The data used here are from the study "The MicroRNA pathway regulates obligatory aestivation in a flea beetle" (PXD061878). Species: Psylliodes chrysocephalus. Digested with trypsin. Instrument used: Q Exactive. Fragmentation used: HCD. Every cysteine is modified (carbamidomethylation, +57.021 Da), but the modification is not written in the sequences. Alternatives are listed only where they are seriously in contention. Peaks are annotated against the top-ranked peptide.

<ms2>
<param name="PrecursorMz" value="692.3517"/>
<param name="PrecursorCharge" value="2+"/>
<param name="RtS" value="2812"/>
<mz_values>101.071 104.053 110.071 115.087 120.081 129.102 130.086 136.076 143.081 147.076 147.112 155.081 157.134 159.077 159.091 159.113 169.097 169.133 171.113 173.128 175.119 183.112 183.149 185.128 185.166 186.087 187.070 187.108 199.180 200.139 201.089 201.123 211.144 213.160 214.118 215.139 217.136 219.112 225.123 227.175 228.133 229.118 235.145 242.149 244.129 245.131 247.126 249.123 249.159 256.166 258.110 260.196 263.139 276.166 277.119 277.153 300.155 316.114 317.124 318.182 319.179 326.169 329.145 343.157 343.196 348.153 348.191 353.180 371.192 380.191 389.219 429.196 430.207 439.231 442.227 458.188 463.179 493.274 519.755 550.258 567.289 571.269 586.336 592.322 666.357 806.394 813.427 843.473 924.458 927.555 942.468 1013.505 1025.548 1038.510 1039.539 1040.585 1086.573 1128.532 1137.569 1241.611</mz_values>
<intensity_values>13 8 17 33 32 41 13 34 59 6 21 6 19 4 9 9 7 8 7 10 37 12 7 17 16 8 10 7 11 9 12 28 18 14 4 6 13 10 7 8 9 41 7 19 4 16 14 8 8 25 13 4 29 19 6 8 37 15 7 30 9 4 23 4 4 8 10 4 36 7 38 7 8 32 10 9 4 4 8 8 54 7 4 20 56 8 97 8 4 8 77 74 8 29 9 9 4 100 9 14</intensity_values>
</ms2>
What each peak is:
mz,ion
175.119,y1+ +R
276.166,y2+ +T
439.231,y3+ +Y
567.289,y4+ +Q
666.357,y5+ +V
813.427,y6+ +F
942.468,y7+ +E
1013.505,y8+ +A
1128.532,y9+ +D
1241.611,y10+ +L
143.081,b2+ +AA
256.166,b3+ +L
371.192,b4+ +D
442.227,b5+ +A
571.269,b6+ +E
550.258,y4-NH3+
924.458,y7-H2O+
353.180,b4-H2O+
115.087,a2+
343.196,a4+
157.134,internal AL-CO
159.077,internal DA-CO
185.128,internal AL
187.070,internal DA
200.139,internal VQ-CO
201.089,internal AE
201.123,internal LD-CO
228.133,internal VQ
229.118,internal LD
249.123,internal EF-CO
277.119,internal EF
300.155,internal ALD
316.114,internal DAE
348.153,internal AEF
429.196,internal LDAE
463.179,internal DAEF
101.071,immonium Q
120.081,immonium F
136.076,immonium Y
Call: AALDAEFVQYTR
Match confidence: 99%
Modified residues: none
Bonds covered: 10 of 11
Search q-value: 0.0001
Taxon: Psylliodes chrysocephalus
Precursor neutral mass: 1382.689 Da